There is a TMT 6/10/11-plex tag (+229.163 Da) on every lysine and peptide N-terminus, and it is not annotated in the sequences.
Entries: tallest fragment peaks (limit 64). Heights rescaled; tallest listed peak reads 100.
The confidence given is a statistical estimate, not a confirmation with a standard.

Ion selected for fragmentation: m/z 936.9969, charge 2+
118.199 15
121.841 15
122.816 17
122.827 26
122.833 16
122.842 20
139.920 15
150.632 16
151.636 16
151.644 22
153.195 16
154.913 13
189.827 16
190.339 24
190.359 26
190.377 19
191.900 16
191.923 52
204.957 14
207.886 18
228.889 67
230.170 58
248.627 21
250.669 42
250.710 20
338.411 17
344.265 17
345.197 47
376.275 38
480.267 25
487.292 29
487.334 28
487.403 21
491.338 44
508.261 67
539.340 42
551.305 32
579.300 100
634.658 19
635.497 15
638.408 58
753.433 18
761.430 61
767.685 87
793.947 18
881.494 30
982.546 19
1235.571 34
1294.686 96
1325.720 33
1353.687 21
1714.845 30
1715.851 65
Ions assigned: 579.300 -> b3+, 1294.686 -> y9+, 508.261 -> b2+, 638.408 -> y3+, 230.170 -> cleaved tag, 345.197 -> b1+, 539.340 -> y2+, 376.275 -> y1+, 1235.571 -> b9+, 551.305 -> a3+, 881.494 -> y5+, 480.267 -> a2+, 982.546 -> y6+, 753.433 -> y4+
Best hit: DYAPQSTQDVYK
Estimated probability: 99%
Lower-ranked matches: -
Molecular formula: C78[13C]8H131N17[15N]2O27
Residues the ladder does not order: P4-S6

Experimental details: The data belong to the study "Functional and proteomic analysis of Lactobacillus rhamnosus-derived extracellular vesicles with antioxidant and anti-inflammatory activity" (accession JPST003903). The origin of the sample is Lacticaseibacillus rhamnosus. Conditions of this sample: strain: BS-Pro-8 (KCTC 15876BP); material: bacterial vesicles (extracellular vesicles and cell-derived vesicles, pooled); method: TMT 6-plex, nano-LC C18, Orbitrap Exploris 480; tmt channels: extracellular vesicles and cell-derived vesicles. Proteins were digested with trypsin. Fragmentation was carried out by HCD.